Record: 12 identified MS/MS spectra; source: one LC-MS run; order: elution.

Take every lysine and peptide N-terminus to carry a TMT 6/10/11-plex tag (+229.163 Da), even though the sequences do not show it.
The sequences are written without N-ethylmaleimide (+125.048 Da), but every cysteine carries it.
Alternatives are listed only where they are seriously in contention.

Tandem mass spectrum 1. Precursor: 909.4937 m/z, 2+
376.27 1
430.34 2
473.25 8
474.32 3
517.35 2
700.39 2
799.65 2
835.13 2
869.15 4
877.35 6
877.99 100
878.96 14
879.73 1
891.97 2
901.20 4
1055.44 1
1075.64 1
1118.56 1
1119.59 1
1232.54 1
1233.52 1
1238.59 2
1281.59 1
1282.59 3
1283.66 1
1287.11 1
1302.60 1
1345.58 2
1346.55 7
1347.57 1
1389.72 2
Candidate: AESPEM(ox)EVNLPK - 90%
Monoisotopic mass: 1816.9646 Da; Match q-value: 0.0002; Protein match: AHNAK nucleoprotein (Ahnak, E9Q616)
Marked peaks:
y1 376.27
b2 430.34
y2 473.25
y2 13C 474.32
y4 700.39
b8 1118.56
b9 1232.54
b9 13C 1233.52

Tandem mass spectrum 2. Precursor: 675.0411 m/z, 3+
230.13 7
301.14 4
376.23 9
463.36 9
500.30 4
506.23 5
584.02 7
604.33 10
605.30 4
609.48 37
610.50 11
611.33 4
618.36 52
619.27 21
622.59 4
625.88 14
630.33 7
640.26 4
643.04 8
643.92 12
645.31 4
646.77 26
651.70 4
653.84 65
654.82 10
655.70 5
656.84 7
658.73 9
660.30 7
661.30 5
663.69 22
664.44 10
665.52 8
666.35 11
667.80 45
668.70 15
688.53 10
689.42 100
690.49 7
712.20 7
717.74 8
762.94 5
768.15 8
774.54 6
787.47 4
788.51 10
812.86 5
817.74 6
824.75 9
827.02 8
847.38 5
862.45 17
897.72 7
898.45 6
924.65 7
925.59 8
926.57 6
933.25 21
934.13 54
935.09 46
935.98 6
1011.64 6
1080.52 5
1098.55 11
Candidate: AAACVQLSHVPESK - 98%
Monoisotopic mass: 2022.0974 Da; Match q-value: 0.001; Protein match: AHNAK nucleoprotein 2 (Ahnak2, A0A7N9VR94)
Marked peaks:
b1 301.14
y1 376.23
y2 463.36
b7^2+ 506.23
b9-H2O^2+ 609.48
b9^2+ 618.36
b10^2+ 667.80
y4 689.42
y4 13C 690.49
y5 788.51
b13^2+ 824.75
y13^2+ 862.45
b6 898.45
y6 925.59
b7 1011.64
b8-H2O 1080.52
b8 1098.55

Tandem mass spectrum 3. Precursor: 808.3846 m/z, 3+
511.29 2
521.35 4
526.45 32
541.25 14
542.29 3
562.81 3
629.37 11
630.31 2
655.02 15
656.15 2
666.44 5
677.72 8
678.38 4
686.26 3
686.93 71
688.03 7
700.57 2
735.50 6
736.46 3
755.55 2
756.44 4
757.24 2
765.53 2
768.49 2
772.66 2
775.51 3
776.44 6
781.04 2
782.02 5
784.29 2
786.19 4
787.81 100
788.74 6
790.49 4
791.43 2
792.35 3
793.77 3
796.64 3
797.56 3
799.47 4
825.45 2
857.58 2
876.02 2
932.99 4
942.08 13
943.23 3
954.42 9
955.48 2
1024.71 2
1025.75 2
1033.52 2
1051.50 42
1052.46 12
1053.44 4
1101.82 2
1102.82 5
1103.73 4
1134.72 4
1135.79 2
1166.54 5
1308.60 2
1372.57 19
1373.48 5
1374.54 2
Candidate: WLHCM(ox)TDDPPTTNPPTAR - 99%
Monoisotopic mass: 2422.1249 Da; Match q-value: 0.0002; Protein match: NADH dehydrogenase [ubiquinone] 1 alpha subcomplex subunit 12 (Ndufa12, Q7TMF3)
Marked peaks:
b2-H2O 511.29
y10^2+ 526.45
y5 541.25
y5 13C 542.29
b7^2+ 629.37
b3 666.44
b8^2+ 686.93
b13^2+ 942.08
y9 954.42
y9 13C 955.48
y10-H2O 1033.52
y10 1051.50
y10 13C 1052.46
y11 1166.54
b8 1372.57
b8 13C 1373.48

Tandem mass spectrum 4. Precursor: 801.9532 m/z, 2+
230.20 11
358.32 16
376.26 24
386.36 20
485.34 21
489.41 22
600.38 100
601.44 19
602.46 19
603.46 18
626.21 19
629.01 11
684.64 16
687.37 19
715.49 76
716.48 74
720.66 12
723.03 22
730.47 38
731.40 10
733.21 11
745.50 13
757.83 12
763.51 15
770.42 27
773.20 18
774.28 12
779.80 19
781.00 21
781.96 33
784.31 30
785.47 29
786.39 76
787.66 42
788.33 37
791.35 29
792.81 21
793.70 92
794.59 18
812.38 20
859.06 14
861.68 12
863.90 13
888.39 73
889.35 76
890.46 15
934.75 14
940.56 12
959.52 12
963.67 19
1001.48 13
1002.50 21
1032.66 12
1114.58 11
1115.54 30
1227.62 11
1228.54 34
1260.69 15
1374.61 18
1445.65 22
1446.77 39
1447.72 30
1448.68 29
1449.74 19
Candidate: NCGSGDILLK - 99%
Monoisotopic mass: 1601.8853 Da; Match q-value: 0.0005
Marked peaks:
y1-H2O 358.32
y1 376.26
y2 489.41
y3 602.46
y4 715.49
p-H2O^2+ 792.81
b6 888.39
b7 1001.48
b8 1114.58
b9 1227.62

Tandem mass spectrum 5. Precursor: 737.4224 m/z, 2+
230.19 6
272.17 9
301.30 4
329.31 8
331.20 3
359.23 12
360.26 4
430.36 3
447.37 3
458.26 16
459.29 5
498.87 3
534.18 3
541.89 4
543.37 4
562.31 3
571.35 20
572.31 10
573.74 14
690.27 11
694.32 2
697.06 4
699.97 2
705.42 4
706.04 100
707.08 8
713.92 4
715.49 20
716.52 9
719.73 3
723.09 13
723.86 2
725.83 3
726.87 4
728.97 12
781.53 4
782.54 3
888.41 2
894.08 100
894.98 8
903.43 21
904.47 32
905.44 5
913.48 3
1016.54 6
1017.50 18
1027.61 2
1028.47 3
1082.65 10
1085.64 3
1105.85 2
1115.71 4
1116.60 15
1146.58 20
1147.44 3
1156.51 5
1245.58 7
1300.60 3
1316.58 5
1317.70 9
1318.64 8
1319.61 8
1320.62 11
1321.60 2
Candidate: EVLPLMTAAGSR - 90%
Monoisotopic mass: 1472.8224 Da; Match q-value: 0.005; Protein match: NLR family member X1 (Nlrx1, Q3TL44)
Marked peaks:
a1 331.20
b1 359.23
a2 430.36
b2 458.26
b2 13C 459.29
a3 543.37
y6 562.31
b3 571.35
b3 13C 572.31
b5 781.53
b5 13C 782.54
y9 903.43
y10 1016.54
y11 1115.71

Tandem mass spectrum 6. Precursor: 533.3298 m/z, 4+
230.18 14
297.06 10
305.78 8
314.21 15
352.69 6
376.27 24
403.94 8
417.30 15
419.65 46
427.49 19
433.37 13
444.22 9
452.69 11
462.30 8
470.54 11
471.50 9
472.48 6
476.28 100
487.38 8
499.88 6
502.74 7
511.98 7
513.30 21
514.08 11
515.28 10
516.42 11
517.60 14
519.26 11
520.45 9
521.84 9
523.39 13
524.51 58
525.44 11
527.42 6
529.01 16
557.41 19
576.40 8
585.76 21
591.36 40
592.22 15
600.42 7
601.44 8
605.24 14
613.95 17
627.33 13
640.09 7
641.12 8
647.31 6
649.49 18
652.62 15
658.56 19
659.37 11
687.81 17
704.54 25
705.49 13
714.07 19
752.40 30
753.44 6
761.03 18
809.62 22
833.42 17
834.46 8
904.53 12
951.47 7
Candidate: TLFLEALKENHK - 99%
Monoisotopic mass: 2129.2817 Da; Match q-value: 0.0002; Protein match: Protein diaphanous homolog 2 (Diaph2, O70566)
Marked peaks:
y3^2+ 314.21
b4^2+ 352.69
y1 376.27
b6^2+ 452.69
y8^3+ 476.28
y2 513.30
p-H2O^4+ 529.01
b3 591.36
b3 13C 592.22
y6^2+ 613.95
y3 627.33
y7^2+ 649.49
b4 704.54
b4 13C 705.49
y8^2+ 714.07
b9^2+ 752.40
b10^2+ 809.62
b5 833.42
b5 13C 834.46
b6 904.53

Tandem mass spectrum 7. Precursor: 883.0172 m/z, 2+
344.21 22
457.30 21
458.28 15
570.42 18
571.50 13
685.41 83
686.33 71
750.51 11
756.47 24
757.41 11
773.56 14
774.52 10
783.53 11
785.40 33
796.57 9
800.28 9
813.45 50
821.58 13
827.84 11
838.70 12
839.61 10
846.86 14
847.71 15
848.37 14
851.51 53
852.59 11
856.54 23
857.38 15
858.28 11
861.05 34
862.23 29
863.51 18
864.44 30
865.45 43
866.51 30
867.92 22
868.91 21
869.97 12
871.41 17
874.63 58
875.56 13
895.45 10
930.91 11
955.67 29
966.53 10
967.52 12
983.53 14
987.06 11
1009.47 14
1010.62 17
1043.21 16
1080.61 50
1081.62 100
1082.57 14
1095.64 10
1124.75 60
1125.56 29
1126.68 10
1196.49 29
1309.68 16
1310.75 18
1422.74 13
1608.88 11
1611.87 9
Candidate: NLLDAQPPQLGTLR - 90%
Monoisotopic mass: 1764.0097 Da; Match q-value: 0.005; Protein match: Protein FAM210A (Fam210a, Q8BGY7)
Marked peaks:
b1 344.21
b2 457.30
b3 570.42
b4 685.41
b5 756.47
b5 13C 757.41
a6 856.54
y8-H2O 863.51
y9 1009.47
y10 1080.61

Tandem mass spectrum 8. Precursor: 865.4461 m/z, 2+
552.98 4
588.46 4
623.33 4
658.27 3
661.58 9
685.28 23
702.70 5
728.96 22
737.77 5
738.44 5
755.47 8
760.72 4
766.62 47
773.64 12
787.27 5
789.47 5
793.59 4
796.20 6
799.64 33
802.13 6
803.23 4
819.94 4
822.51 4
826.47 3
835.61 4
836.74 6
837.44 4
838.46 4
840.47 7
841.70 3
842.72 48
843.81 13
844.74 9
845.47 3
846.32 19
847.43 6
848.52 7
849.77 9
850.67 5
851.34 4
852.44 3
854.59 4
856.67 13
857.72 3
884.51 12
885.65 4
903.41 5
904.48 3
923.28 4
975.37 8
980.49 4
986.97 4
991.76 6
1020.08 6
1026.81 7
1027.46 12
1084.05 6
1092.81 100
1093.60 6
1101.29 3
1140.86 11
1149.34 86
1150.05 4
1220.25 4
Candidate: SCWDEPLSIAVR - 90%
Monoisotopic mass: 1728.8708 Da; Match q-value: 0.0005
Marked peaks:
y7-NH3 738.44
y7 755.47
b4 846.32
b4 13C 847.43
p-H2O^2+ 856.67
y8 884.51
y8 13C 885.65
b5 975.37

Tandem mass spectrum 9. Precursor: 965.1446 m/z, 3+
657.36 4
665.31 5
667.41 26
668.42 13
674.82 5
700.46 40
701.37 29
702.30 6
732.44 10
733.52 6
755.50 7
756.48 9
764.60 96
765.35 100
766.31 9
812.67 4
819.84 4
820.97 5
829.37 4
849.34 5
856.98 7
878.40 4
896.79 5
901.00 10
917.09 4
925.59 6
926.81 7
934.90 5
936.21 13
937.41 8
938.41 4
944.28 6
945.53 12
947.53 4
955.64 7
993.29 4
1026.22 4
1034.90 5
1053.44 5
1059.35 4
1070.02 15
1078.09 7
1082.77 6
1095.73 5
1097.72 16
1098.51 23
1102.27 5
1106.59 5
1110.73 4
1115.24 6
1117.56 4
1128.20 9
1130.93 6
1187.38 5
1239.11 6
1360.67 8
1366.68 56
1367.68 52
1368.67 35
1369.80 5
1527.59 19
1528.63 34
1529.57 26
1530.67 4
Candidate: LQTQPPSLSGQPPM(ox)YSGTLDCFR - 90%
Monoisotopic mass: 2892.3989 Da; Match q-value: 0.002; Protein match: Mitochondrial carnitine/acylcarnitine carrier protein (Slc25a20, Q9Z2Z6)
Marked peaks:
y4 665.31
y10^2+ 667.41
b4 700.46
b12^2+ 732.44
y12^2+ 764.60
y14^2+ 856.98
b15^2+ or y7 936.21
y19^2+ 1097.72
b19^2+ 1115.24
b11 1366.68
b11 13C 1367.68
y12 1527.59

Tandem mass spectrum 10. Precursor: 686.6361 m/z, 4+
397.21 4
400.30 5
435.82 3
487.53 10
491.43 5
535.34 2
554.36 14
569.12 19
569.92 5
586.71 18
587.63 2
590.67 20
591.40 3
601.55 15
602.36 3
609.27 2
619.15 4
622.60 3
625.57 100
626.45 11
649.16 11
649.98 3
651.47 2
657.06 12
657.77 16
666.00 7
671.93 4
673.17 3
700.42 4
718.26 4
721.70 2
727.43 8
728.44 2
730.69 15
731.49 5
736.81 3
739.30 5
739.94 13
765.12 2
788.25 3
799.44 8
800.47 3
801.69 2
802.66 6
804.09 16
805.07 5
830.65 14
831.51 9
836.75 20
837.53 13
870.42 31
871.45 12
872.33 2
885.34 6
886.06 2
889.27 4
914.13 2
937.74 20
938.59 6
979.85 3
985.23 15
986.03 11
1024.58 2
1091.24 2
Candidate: IEPMVAPGIEFEPMLIPHHK - 99%
Monoisotopic mass: 2742.5007 Da; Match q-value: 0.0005; Protein match: Triacylglycerol hydrolase DDHD2 (Ddhd2, Q80Y98)
Marked peaks:
y6^2+ or y10-H2O^3+ 487.53
b3 569.12
y8^2+ 601.55
y14^3+ 625.57
y15^3+ 649.16
b4 700.42
y10^2+ 739.30
b5 799.44
b5 13C 800.47
y11^2+ 804.09
b6 870.42
b6 13C 871.45
b14^2+ 886.06
y14^2+ 937.74
b8 1024.58

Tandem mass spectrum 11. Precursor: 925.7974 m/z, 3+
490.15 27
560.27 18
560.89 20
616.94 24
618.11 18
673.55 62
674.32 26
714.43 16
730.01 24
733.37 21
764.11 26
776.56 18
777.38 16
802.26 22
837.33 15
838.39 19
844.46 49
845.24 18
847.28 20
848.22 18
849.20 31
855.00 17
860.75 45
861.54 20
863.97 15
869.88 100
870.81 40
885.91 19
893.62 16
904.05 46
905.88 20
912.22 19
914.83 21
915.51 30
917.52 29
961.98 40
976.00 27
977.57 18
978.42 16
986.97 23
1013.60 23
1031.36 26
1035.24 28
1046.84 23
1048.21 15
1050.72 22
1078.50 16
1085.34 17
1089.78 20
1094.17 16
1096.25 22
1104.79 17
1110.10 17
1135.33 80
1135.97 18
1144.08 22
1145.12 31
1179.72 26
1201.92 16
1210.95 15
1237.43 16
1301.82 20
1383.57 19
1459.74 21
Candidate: AYMQNPNAIILCIQDGSVDAER - 90%
Monoisotopic mass: 2774.3570 Da; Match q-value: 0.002
Marked peaks:
y4 490.15
b10^2+ 673.55
b11^2+ 730.01
y7 733.37
b5 837.33
b6-NH3 917.52
b16^2+ 1050.72
b17^2+ 1094.17

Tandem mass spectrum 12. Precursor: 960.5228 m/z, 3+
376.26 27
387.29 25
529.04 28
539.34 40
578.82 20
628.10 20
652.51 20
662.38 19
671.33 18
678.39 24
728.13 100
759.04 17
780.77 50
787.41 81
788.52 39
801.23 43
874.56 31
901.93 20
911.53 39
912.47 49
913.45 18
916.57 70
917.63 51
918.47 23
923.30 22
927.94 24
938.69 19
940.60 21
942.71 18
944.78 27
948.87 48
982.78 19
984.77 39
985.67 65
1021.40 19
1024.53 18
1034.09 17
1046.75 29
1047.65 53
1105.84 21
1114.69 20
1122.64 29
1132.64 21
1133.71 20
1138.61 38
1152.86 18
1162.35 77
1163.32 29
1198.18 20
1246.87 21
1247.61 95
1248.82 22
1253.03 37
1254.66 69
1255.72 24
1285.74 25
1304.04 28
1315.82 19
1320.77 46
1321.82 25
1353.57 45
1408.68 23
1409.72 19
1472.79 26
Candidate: VLSQAPSPLYSVEFSEEPFGVIVR - 90%
Monoisotopic mass: 2878.5320 Da; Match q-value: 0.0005; Protein match: Lysosomal alpha-glucosidase (Gaa, P70699)
Marked peaks:
y3 387.29
y7 787.41
y7 13C 788.52
b13^2+ 801.23
b14^2+ 874.56
b7 912.47
b7 13C 913.45
y8 916.57
y8 13C 917.63
b16^2+ 982.78
y17^2+ 984.77
b9 1122.64
y10 1132.64
b21^2+ 1247.61
b10 1285.74
b23^2+ 1353.57
y12 1408.68
y12 13C 1409.72

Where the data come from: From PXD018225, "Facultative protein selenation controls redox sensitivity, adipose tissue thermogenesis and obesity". organism=Mus musculus. The study developed a mass spectrometric method to detect selenium incorporated into proteins in place of sulfur, focusing on thermogenic adipose tissue in mice. It examined facultative selenocysteine incorporation at cysteine sites such as UCP1 C253 and the effect of dietary selenium supplementation. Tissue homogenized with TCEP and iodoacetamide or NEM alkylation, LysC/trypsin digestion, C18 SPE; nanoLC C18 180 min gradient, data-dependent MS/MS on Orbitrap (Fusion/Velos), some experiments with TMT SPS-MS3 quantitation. The protein sample was treated with trypsin for digestion. These are CID spectra acquired on LTQ Orbitrap Velos. Fragments were measured at unit resolution, so match them within 0.5 m/z.